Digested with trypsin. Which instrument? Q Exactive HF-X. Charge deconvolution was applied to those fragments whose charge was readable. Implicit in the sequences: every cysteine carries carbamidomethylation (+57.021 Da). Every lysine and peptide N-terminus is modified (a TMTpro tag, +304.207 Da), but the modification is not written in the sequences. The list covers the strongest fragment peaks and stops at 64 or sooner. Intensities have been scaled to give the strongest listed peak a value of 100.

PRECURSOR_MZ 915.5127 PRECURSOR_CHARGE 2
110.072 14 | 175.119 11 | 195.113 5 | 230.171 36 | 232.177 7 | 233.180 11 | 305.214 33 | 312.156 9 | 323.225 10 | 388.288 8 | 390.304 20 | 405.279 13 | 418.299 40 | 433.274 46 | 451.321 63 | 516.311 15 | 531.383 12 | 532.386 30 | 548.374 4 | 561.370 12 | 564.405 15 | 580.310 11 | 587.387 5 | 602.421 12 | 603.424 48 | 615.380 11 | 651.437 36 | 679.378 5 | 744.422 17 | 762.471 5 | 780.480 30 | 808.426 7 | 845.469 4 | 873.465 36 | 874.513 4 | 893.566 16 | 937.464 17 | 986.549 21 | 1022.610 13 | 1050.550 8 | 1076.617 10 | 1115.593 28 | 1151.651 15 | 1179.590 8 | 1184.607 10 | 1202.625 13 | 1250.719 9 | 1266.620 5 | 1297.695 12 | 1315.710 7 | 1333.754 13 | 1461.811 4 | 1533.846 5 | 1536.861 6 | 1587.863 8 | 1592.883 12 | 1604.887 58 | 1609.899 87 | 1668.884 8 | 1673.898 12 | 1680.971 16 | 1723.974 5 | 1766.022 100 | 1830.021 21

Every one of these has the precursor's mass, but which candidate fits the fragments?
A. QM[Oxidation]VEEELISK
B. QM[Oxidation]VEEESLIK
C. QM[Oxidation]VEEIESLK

Option C. Ion matches (b and y): 12 for A, 12 for B and 16 for C.

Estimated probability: 99%
Marked peaks:
451.321,y1
564.405,y2
651.437,y3
780.480,y4
893.566,y5
1022.610,y6
1151.651,y7
1250.719,y8
433.274,b1
580.310,b2
679.378,b3
808.426,b4
937.464,b5
1050.550,b6
1179.590,b7
1266.620,b8
762.471,y4-H2O
1333.754,y9-CH4SO
516.311,b2-CH4SO
615.380,b3-CH4SO
744.422,b4-CH4SO
873.465,b5-CH4SO
986.549,b6-CH4SO
1115.593,b7-CH4SO
1202.625,b8-CH4SO
1315.710,b9-CH4SO
405.279,a1
1830.021,p
305.214,cleaved tag